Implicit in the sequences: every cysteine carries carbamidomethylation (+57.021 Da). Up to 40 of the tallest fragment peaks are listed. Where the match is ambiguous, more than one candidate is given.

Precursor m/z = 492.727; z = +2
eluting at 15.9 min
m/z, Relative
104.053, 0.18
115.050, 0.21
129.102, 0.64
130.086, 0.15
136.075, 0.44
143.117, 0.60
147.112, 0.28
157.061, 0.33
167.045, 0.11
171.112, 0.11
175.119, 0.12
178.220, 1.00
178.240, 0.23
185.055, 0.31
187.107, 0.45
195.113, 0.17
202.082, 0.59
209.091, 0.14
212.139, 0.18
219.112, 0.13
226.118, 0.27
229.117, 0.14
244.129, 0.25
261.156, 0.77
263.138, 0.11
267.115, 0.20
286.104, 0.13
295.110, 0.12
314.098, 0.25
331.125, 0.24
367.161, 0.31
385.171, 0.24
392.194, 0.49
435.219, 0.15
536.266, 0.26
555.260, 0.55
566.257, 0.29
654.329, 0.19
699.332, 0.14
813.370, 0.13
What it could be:
  SNEVYMNK, probability 99%
Mods: none; Elemental formula: C41H65N11O15S; Calculated mass: 983.4382 Da; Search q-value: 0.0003; Precursor neutral mass: 983.439 Da; Stretches of unproven order: S1-N2
Peak assignments:
m/z 104.053: immonium M
m/z 129.102: y1-H2O
m/z 130.086: y1-NH3
m/z 136.075: immonium Y
m/z 147.112: y1
m/z 185.055: b2-NH3
m/z 202.082: b2
m/z 229.117: internal EV
m/z 244.129: y2-NH3
m/z 261.156: y2
m/z 263.138: internal VY
m/z 267.115: internal YM-CO
m/z 295.110: internal YM
m/z 314.098: b3-NH3
m/z 331.125: b3
m/z 392.194: y3
m/z 555.260: y4
m/z 654.329: y5
Likely interfering peptide: GLNYTGSSGK (2+, m/z 492.24): b2 171.112, y5 435.219, y6 536.266, y7 699.332, y8 813.370

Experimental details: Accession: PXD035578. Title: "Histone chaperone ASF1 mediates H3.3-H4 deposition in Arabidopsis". The sample under study is from Arabidopsis thaliana. The sample: strain: Col-0; method: IP-MS, 140 min gradient, Orbitrap. Digestion: trypsin. Ions fragmented via HCD.